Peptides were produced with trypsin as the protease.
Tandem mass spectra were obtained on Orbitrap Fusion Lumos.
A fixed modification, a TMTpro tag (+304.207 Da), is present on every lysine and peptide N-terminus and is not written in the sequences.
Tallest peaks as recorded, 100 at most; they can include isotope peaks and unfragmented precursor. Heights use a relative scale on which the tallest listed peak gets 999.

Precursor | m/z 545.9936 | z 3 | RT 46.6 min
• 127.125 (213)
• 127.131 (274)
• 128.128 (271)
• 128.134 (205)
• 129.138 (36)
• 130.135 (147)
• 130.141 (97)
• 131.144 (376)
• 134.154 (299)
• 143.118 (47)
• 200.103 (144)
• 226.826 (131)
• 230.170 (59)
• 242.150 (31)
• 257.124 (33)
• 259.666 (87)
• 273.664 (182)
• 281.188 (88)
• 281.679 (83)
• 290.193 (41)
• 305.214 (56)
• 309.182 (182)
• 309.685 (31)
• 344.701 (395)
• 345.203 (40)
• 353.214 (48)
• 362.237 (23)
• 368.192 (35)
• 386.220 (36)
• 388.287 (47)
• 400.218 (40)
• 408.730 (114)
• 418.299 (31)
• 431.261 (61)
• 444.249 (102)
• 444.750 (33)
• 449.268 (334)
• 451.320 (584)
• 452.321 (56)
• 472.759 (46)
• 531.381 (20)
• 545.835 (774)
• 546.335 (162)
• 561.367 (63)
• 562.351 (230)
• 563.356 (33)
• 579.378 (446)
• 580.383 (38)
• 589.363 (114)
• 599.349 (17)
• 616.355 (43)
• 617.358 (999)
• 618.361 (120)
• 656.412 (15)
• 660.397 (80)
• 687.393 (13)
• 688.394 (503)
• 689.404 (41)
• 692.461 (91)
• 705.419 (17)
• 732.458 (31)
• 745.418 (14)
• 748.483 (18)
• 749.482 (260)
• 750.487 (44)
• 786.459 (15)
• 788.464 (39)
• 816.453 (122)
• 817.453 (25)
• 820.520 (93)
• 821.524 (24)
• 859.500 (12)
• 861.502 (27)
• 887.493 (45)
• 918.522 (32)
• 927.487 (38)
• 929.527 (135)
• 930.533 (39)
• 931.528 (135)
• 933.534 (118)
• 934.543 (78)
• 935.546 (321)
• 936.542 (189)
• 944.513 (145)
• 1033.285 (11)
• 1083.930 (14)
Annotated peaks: 451.320 [y1 +K], 579.378 [y2 +Q], 290.193 [y2++], 692.461 [y3 +L], 749.482 [y4 +G], 820.520 [y5 +A], 362.237 [b1 +G], 449.268 [b2 +S], 617.358 [b4 +PA], 688.394 [b5 +A], 816.453 [b6 +Q], 887.493 [b7 +A], 944.513 [b8 +G], 561.367 [y2-H2O], 562.351 [y2-NH3], 281.679 [y2-NH3++], 732.458 [y4-NH3], 431.261 [b2-H2O], 599.349 [b4-H2O], 927.487 [b8-NH3], 589.363 [a4], 660.397 [a5], 859.500 [a7], 200.103 [AQ internal], 242.150 [LQ internal], 257.124 [QAG internal], 368.192 [PAAQ internal], 305.214 [intact tag], 127.125 [reporter ion], 127.131 [reporter ion], 128.128 [reporter ion], 128.134 [reporter ion], 129.138 [reporter ion], 130.135 [reporter ion], 130.141 [reporter ion], 131.144 [reporter ion], 134.154 [reporter ion], 452.321 [y1 iso1], 563.356 [y2-NH3 iso1], 580.383 [y2 iso1], 618.361 [b4 iso1], 689.404 [b5 iso1], 750.487 [y4 iso1], 817.453 [b6 iso1], 821.524 [y5 iso1]
Interpretation: GSPAAQAGLQK
Match probability: 0.99
Modifications: only the fixed ones | Chemical formula: C59[13C]14H124N16[15N]4O21 | Precursor mass error: -0.7 ppm | Explained intensity: 64% | Backbone bonds with an ion: 9 of 10 | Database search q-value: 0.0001 | Neutral mass: 1634.959 Da